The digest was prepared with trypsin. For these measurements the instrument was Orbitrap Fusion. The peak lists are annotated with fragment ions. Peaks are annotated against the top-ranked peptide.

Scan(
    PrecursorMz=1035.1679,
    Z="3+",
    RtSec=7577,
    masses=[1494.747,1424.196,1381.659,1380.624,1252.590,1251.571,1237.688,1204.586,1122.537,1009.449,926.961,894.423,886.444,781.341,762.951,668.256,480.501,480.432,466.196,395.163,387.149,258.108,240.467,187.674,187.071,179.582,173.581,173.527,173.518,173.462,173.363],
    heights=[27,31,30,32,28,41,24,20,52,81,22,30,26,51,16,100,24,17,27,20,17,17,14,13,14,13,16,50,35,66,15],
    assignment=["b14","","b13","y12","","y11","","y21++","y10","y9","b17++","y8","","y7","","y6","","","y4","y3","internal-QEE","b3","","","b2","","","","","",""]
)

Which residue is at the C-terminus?
Residue: lysine (K).

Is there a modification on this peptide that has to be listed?
Yes, it is modified: carboxymethylation on C26.

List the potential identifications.
DAAPVLEGLKEEEITQEEIDLLSDAC(cm)SK, 99%